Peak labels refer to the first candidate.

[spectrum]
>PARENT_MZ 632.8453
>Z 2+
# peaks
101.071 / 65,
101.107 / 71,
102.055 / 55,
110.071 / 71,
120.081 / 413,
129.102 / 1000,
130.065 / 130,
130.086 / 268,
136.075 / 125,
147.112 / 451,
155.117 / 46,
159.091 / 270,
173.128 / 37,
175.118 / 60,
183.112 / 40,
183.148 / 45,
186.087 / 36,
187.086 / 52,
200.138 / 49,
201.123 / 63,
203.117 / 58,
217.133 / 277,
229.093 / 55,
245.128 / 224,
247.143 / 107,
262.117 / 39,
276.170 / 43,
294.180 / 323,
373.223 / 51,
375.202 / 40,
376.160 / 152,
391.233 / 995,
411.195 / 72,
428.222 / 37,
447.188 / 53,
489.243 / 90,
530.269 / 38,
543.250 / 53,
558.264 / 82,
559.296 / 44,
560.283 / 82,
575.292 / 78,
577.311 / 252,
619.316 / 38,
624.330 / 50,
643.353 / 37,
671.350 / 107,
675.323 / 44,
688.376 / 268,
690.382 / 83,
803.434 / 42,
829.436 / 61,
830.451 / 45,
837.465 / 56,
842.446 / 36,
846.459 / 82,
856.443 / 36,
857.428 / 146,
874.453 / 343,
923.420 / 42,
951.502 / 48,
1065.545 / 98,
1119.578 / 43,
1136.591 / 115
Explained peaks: y1 147.11, y2 294.18, y3 391.23, y4 577.31, y6 837.47, y7 951.50, y8 1065.55, y9 1136.59, b2 200.14, b4 428.22, b5 575.29, b6 688.38, b7 874.45, y1-H2O 129.10, y1-NH3 130.09, y2-H2O 276.17, y3-H2O 373.22, y4-NH3 560.28, b2-NH3 183.11, b4-NH3 411.20, b5-NH3 558.26, b6-NH3 671.35, b7-H2O 856.44, b7-NH3 857.43, a1 101.11, a7 846.46, parent-NH3++ 624.33, internal AN 186.09, internal PF-CO 217.13, internal NN 229.09, internal PF 245.13, internal NF 262.12, internal NFL 375.20, internal NNF 376.16, internal NNFL 489.24, imm F 120.08, imm W 159.09
Best candidate: KANNFLWPFK - confident, 99%
PTMs: none | Formula: C63H89N15O13 | Calculated monoisotopic mass: 1263.6764 Da | Error: -0.3 ppm | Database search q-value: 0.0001 | Organism: Aedes aegypti

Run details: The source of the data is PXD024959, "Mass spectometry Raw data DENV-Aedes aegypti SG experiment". Organisms in this study: Aedes aegypti and Dengue virus. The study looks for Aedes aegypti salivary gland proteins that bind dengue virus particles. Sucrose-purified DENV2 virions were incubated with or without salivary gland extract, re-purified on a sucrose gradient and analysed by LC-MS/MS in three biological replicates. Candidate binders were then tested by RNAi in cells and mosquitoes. Enzymatic digestion was performed using trypsin.